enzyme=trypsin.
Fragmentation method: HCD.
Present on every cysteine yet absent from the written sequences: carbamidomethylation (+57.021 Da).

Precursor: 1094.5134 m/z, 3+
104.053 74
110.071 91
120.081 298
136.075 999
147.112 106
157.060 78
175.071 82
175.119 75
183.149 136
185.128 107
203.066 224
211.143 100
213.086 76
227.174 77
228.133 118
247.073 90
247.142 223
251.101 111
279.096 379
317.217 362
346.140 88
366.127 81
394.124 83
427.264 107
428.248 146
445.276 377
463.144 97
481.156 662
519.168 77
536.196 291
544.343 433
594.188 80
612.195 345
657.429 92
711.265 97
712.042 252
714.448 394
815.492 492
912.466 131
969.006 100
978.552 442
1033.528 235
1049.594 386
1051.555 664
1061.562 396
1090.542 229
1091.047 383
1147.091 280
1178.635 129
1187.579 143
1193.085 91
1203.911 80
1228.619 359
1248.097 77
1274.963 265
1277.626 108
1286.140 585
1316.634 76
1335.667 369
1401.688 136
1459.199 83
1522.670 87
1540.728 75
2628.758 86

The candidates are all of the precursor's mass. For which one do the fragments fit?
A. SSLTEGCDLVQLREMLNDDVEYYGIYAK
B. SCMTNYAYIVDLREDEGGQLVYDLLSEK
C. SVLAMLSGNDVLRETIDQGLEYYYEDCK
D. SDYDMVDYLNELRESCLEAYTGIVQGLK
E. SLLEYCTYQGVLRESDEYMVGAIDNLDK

Selected: D, SDYDMVDYLNELRESCLEAYTGIVQGLK. The matched b and y ions number 2 for A, 2 for B, 1 for C, 23 for D and 1 for E.

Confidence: 0.99
Explained peaks: M immonium = 104.053, Y immonium = 136.075, y1 = 147.112, a2 = 175.071, b2 = 203.066, LN internal = 228.133, DM internal = 247.073, DY-CO internal = 251.101, DY internal = 279.096, y3 = 317.217, DMV internal = 346.140, b3 = 366.127, DYD internal = 394.124, y4-H2O = 427.264, y4-NH3 = 428.248, y4 = 445.276, b4-H2O = 463.144, b4 = 481.156, y5 = 544.343, b5-H2O = 594.188, b5 = 612.195, y6 = 657.429, b6 = 711.265, y7 = 714.448, y8 = 815.492, y16^2+ = 912.466, y17^2+ = 969.006, y9 = 978.552, y18^2+ = 1033.528, y10 = 1049.594, y19^2+ = 1090.542, y19^2+ M+1 = 1091.047, y20^2+ = 1147.091, y11 = 1178.635, y21^2+ = 1228.619, y22-NH3^2+ = 1277.626, y22^2+ = 1286.140, y23^2+ = 1335.667